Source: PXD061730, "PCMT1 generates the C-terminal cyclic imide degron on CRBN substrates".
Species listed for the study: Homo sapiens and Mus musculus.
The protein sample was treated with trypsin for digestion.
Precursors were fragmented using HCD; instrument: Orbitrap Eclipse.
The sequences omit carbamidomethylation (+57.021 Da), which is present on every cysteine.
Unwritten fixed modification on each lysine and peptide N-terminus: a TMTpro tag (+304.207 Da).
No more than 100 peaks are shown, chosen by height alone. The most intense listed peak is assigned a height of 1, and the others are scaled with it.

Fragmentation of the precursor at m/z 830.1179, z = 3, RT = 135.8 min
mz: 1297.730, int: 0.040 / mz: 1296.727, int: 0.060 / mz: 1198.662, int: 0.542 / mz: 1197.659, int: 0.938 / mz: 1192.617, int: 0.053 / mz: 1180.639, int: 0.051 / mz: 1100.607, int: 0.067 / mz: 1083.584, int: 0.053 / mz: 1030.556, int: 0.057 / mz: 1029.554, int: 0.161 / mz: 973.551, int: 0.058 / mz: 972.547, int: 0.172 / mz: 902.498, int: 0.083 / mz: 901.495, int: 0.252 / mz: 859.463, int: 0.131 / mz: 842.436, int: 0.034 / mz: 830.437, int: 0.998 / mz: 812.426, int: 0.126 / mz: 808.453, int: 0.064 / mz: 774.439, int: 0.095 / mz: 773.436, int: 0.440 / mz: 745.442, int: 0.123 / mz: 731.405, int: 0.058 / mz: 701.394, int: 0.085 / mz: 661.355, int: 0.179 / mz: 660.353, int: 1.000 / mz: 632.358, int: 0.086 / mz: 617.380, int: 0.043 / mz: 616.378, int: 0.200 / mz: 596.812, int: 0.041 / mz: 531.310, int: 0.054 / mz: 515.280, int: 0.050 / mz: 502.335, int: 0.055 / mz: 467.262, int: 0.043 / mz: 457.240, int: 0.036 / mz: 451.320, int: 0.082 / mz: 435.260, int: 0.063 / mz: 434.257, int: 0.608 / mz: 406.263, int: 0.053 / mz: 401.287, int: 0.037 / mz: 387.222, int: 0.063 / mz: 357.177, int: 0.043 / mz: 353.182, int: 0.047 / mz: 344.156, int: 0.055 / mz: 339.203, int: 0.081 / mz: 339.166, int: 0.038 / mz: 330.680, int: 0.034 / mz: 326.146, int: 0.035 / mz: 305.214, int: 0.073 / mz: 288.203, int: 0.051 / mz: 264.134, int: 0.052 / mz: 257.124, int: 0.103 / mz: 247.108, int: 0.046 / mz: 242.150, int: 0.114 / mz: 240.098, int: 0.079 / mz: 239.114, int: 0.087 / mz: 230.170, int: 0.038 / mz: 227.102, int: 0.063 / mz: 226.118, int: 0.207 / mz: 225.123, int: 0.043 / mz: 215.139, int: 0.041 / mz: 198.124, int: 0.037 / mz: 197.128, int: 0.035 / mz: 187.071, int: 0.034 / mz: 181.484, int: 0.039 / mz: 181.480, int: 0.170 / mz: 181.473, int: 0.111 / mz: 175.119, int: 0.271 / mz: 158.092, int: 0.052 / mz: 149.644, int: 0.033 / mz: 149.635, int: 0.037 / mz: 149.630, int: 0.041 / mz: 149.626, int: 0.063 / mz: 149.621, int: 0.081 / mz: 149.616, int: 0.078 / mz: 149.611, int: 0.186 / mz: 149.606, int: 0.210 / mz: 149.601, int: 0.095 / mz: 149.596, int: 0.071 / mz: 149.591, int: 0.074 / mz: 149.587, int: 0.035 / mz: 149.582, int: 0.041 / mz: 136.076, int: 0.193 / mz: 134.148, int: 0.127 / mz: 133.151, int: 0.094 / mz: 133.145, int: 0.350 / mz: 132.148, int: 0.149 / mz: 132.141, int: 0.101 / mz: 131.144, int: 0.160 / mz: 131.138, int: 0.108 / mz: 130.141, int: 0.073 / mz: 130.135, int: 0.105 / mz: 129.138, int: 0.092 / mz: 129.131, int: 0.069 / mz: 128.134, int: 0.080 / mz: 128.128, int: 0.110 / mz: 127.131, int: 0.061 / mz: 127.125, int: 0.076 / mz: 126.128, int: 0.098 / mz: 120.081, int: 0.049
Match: EPELQQYVPQLQN(+0.98)NTILR - 0.98
PTMs: deamidation on N13; Formula: C104[13C]7H179N27[15N]2O35; Calculated monoisotopic mass: 2487.3294 Da; Precursor error: +1.0 ppm; Bonds covered: 17 of 17; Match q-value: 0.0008
Assigned peaks: 175.12 y(1) +R, 288.20 y(2) +L, 401.29 y(3) +I, 502.34 y(4) +T, 616.38 y(5) +N, 731.41 y(6) +N(+0.98), 859.46 y(7) +Q, 972.55 y(8) +L, 1100.61 y(9) +Q, 1197.66 y(10) +P, 1296.73 y(11) +V, 434.26 b(1) +E, 531.31 b(2) +P, 660.35 b(3) +E, 773.44 b(4) +L, 901.50 b(5) +Q, 1029.55 b(6) +Q, 1192.62 b(7) +Y, 158.09 y(1)-NH3, 842.44 y(7)-NH3, 1083.58 y(9)-NH3, 1180.64 y(10)-NH3, 406.26 a(1), 632.36 a(3), 745.44 a(4), 197.13 int(VP), 198.12 int(PQ-CO), 215.14 int(TI), 226.12 int(PQ), 227.10 int(PE), 242.15 int(LQ), 257.12 int(QQ), 339.20 int(PQL), 357.18 int(LQN(+0.98)), 467.26 int(PQLQ), 136.08 imm(Y), 305.21 intact tag, 126.13 tag reporter, 127.13 tag reporter, 127.13 tag reporter, 128.13 tag reporter, 128.13 tag reporter, 129.13 tag reporter, 129.14 tag reporter, 130.14 tag reporter, 130.14 tag reporter, 131.14 tag reporter, 131.14 tag reporter, 132.14 tag reporter, 132.15 tag reporter, 133.15 tag reporter, 133.15 tag reporter, 134.15 tag reporter, 435.26 b(1) M+1, 617.38 y(5) M+1, 661.36 b(3) M+1, 774.44 b(4) M+1, 902.50 b(5) M+1, 973.55 y(8) M+1, 1030.56 b(6) M+1, 1198.66 y(10) M+1, 1297.73 y(11) M+1